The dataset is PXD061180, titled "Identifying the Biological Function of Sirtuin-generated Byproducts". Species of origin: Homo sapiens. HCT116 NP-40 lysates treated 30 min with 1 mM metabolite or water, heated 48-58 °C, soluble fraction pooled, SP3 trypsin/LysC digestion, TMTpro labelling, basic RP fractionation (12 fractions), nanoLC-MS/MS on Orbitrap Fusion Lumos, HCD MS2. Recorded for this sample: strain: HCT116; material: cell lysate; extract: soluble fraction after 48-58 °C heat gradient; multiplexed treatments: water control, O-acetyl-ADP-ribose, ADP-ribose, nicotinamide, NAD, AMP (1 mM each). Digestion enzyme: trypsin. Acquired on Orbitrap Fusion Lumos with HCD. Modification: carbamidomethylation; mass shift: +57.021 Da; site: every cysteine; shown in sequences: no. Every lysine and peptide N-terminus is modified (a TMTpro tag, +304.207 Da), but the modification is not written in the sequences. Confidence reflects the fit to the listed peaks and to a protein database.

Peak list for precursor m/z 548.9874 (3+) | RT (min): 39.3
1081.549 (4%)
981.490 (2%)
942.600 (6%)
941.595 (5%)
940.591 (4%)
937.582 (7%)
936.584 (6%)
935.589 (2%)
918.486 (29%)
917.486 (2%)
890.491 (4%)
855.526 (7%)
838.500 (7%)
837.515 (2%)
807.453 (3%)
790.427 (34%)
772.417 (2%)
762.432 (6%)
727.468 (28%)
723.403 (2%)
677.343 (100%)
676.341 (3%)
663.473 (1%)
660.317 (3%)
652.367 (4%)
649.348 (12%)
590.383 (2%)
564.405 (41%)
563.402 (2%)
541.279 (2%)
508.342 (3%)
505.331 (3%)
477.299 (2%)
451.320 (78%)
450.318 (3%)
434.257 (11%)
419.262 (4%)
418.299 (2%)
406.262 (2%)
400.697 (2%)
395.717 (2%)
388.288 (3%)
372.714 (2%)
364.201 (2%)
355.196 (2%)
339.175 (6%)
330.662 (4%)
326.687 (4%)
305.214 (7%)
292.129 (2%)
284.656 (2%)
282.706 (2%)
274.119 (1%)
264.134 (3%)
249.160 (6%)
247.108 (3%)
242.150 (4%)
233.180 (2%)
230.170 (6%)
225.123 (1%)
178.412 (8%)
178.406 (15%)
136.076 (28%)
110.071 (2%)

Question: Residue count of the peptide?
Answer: Residues: 8.

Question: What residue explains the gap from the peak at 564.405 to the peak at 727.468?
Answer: With a residue mass of 163.063, tyrosine (Y) matches the gap of 163.063.

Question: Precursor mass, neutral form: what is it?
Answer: Neutral mass = 3 × (m/z − 1.00728) = 1643.940 Da.

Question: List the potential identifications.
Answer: ENELQYLK
Confidence: 0.99

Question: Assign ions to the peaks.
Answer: {"imm Y": 136.08, "internal-LQ": 242.15, "internal-QY-CO": 264.13, "y2++": 282.71, "internal-QY": 292.13, "tag ion": 305.21, "a1": 406.26, "b1": 434.26, "y1": 451.32, "y2": 564.41, "a3": 649.35, "b3-NH3": 660.32, "b3": 677.34, "y3": 727.47, "a4": 762.43, "b4-H2O": 772.42, "b4": 790.43, "y4-H2O": 837.52, "y4-NH3": 838.50, "y4": 855.53, "a5": 890.49, "b5": 918.49, "b6": 1081.55}

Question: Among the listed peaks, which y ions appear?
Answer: y1, y2, y3 and y4.

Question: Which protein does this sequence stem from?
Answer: TRIO and F-actin-binding protein (TRIOBP, Q9H2D6), residues 2290 to 2297.

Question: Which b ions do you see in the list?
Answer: b1, b3, b4, b5 and b6.

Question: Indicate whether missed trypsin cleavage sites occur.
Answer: Zero missed sites.